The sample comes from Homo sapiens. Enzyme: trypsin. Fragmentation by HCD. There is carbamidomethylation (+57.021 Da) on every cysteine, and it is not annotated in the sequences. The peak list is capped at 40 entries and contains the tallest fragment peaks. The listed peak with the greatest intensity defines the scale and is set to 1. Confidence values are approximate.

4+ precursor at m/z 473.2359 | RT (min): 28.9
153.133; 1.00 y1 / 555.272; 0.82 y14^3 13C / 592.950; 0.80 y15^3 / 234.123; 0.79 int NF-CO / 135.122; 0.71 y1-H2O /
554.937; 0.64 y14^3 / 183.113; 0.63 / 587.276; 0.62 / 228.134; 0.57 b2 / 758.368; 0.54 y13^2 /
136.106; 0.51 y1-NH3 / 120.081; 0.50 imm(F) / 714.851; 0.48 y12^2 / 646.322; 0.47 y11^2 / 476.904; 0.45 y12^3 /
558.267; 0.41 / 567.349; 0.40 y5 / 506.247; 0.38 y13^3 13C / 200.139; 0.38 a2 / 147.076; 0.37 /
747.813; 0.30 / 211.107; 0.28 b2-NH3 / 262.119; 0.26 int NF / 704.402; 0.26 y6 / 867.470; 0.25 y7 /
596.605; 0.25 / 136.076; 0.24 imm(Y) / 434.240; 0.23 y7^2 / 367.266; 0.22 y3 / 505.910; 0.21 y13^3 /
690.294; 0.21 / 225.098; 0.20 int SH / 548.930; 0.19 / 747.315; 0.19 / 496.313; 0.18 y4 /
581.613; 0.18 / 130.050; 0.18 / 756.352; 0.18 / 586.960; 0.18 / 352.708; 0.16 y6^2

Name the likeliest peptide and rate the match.
#1 LNFSHGTHEYHAETIK[Label:13C(6)] (0.99)